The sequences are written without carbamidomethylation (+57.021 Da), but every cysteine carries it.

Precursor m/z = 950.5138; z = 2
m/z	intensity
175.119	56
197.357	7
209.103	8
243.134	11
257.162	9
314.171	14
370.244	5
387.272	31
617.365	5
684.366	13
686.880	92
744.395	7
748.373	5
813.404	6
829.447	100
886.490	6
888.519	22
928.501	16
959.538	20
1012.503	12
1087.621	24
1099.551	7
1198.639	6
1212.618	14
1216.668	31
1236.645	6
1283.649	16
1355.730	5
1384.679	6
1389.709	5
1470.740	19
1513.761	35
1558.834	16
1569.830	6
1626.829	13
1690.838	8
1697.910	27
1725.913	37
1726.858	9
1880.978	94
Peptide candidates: {"IEAVDREQASLATELVR": "99%"}
Elemental formula: C80H138N24O29
Calculated mass: 1899.0062 Da
Mass error: +3.6 ppm
Share of listed intensity explained: 78%
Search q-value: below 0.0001
Protein match: GTPase-activating protein GYP5 (SMACR_06265, A0A8S8ZK03)
Position in protein: 807-823
Order taken from the database: I1-E2, T13-E14
Assigned peaks: 175.119 is y1, 243.134 is b2, 257.162 is y2-NH3, 314.171 is b3, 370.244 is y3-NH3, 387.272 is y3, 617.365 is y5, 684.366 is b6, 686.880 is y12^2+, 744.395 is y13^2+, 748.373 is b14-H2O^2+, 813.404 is b7, 829.447 is y15^2+, 888.519 is y8, 959.538 is y9, 1012.503 is b9, 1087.621 is y10, 1099.551 is b10, 1198.639 is y11-H2O, 1212.618 is b11, 1216.668 is y11, 1283.649 is b12, 1355.730 is y12-NH3, 1470.740 is y13-NH3, 1513.761 is b14, 1569.830 is y14-NH3, 1626.829 is b15, 1697.910 is a16, 1725.913 is b16

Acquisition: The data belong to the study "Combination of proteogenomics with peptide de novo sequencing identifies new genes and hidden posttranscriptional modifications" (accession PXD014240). The sample was taken from Sordaria macrospora. The sample: strain: R19027 (wild type); genotype: wild type; genome: PRJNA391581; material: mycelium; time: 7 days; medium: BMM liquid medium; method: trypsin digestion, pH 8. The protease here was trypsin.